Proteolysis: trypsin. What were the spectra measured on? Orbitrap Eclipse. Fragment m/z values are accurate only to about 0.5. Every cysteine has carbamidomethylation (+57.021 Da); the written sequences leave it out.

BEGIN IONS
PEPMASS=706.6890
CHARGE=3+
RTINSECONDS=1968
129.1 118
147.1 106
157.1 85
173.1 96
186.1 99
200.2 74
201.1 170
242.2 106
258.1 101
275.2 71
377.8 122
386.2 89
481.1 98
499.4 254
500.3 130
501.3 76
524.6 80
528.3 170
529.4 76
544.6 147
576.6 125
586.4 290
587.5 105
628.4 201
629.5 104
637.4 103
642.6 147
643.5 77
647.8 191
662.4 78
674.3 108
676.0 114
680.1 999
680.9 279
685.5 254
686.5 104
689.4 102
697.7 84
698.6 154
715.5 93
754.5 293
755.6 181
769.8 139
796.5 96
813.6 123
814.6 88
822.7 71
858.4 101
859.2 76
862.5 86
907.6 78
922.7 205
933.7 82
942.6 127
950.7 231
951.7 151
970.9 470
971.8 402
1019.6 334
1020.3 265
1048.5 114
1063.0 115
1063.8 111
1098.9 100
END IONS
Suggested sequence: TRELQSM(ox)ADQEQVSPAAIK
Match confidence: 99%
Alternatives: none close
Molecular formula: C87H148N26O33S
Monoisotopic mass: 2117.0423 Da
Precursor mass error: +1.4 ppm
Matched intensity: 22%
Bond coverage: 12 of 18
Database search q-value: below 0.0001
Order not shown by the fragments: T1-R2, E3-Q5, P15-I18
Peak annotations:
  147.1 y1
  499.4 y5
  586.4 y6
  685.5 y7
  813.6 y8
  942.6 y9
  258.1 b2
  628.4 b5
  715.5 b6
  862.5 b7
  933.7 b8
  1048.5 b9
  796.5 y8-NH3
  587.5 y6 isotope
  629.5 b5 isotope
  686.5 y7 isotope